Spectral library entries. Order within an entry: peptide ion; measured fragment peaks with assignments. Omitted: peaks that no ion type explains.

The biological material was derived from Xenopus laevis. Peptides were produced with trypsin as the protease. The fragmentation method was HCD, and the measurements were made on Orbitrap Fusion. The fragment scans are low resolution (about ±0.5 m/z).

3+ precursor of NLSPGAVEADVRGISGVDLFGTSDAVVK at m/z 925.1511
	129.08 | 7 <y1-H2O>
	147.09 | 5 <y1>
	200.18 | 26 <a2>
	211.10 | 10 <b2-NH3>
	228.07 | 37 <b2>
	246.25 | 7 <y2>
	315.11 | 12 <b3>
	327.10 | 4 <y3-H2O>
	712.76 | 10 <y21+++>
	776.36 | 6 <y8>
	811.94 | 5 <b17++>
	820.57 | 14 <y25+++>
	910.37 | 8 <y18++>
	1003.65 | 20 <y20++>
	1036.53 | 9 <y10>
	1067.85 | 14 <y21++>
	1151.43 | 7 <y11>
	1181.81 | 25 <y24++>
	1215.24 | 4 <b25++>
	1230.28 | 100 <y25++>
	1273.79 | 36 <y26++>
Posterior probability: 99%